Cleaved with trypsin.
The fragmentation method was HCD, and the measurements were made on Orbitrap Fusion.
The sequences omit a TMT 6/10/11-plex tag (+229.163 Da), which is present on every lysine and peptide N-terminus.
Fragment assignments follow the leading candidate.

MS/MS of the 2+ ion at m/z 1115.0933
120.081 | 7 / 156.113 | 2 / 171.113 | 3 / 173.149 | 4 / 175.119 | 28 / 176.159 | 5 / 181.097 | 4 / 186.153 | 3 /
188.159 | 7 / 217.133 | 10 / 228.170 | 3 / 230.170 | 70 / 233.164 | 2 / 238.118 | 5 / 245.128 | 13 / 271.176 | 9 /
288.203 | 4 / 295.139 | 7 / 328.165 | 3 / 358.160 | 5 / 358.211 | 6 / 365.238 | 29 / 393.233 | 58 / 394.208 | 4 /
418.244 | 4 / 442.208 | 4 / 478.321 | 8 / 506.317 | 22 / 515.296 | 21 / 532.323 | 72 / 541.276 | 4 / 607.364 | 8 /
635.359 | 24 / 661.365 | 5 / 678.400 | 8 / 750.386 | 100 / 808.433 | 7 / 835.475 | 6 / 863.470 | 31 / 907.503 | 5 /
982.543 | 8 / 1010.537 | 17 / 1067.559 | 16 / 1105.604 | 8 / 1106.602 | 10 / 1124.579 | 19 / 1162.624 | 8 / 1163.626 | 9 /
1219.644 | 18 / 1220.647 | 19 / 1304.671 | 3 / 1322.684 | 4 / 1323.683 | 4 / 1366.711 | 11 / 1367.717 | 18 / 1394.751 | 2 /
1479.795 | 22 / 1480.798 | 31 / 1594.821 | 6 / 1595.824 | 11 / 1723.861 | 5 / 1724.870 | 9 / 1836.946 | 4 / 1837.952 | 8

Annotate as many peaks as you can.
y1 +R at 175.119 | y2 +L at 288.203 | y4 +PF at 532.323 | y5 +E at 661.365 | y6 +F at 808.433 | y7 +V at 907.503 | y9 +PT at 1105.604 | y10 +G at 1162.624 | y11 +G at 1219.644 | y12 +F at 1366.711 | y13 +L at 1479.795 | y14 +D at 1594.821 | y15 +E at 1723.861 | y16 +L at 1836.946 | b1 +Y at 393.233 | b2 +L at 506.317 | b3 +E at 635.359 | b4 +D at 750.386 | b5 +L at 863.470 | b6 +F at 1010.537 | b7 +G at 1067.559 | b8 +G at 1124.579 | b10 +PT at 1322.684 | y2-NH3 at 271.176 | y3-NH3 at 418.244 | y4-NH3 at 515.296 | b10-H2O at 1304.671 | a1 at 365.238 | a2 at 478.321 | a3 at 607.364 | a5 at 835.475 | a6 at 982.543 | int(PF-CO) at 217.133 | int(PF) at 245.128 | int(LED) at 358.160 | int(PFL) at 358.211 | imm. F at 120.081 | intact tag at 230.170 | y9+i at 1106.602 | y10+i at 1163.626 | y11+i at 1220.647 | b10+i at 1323.683 | y12+i at 1367.717 | y13+i at 1480.798 | y14+i at 1595.824 | y15+i at 1724.870 | y16+i at 1837.952

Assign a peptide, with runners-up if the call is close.
#1 YLEDLFGGPTVFEPFLR (prob. 0.99)